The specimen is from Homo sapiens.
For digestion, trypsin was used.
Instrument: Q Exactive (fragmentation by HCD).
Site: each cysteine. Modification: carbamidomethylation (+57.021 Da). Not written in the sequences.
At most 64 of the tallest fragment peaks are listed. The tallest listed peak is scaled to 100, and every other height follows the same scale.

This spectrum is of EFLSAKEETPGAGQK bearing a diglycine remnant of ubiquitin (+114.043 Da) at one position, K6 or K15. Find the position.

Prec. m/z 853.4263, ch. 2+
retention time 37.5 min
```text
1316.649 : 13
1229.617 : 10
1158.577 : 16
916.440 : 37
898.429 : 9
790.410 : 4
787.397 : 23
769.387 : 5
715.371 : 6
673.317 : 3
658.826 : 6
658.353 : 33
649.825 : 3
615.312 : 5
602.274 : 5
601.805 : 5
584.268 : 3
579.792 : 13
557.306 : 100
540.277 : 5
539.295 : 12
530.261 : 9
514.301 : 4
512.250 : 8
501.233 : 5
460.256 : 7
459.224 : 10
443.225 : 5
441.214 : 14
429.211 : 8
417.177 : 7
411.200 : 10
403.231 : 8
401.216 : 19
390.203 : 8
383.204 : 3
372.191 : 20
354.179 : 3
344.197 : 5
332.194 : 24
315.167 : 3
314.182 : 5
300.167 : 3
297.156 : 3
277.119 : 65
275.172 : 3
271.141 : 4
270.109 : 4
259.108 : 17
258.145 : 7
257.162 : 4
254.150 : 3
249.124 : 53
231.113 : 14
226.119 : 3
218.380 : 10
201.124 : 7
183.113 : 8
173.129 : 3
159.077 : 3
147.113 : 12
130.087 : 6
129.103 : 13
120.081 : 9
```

Take y1 at 147.113, y3 at 332.194 and y6 at 557.306: this evidence fits K6 and not K15. The peptide is EFLSAK(gg)EETPGAGQK; the site is K6.

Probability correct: 99%
Identified fragments:
120.08,immonium F
129.10,y1-H2O
130.09,y1-NH3
147.11,y1
159.08,int. SA
173.13,int. LS-CO
183.11,int. LS-H2O
201.12,int. LS
226.12,int. PGA
249.12,a2
257.16,y2-H2O
258.15,y2-NH3
259.11,b2-H2O
275.17,y2
277.12,b2
314.18,y3-H2O
315.17,y3-NH3
332.19,y3
372.19,b3-H2O
383.20,int. SAK(gg)-H2O
390.20,b3
401.22,int. SAK(gg)
403.23,y4
411.20,int. PGAGQ
443.23,y5-NH3
459.22,b4-H2O
460.26,y5
501.23,int. K(gg)EE
514.30,int. LSAK(gg)
530.26,b5-H2O
540.28,y6-NH3
557.31,y6
579.79,y10 2+
615.31,y11 2+
649.83,y12-H2O 2+
658.35,y7
658.83,y12 2+
715.37,y13 2+
769.39,y8-H2O
787.40,y8
790.41,b6
898.43,y9-H2O
916.44,y9
1158.58,y10
1229.62,y11
1316.65,y12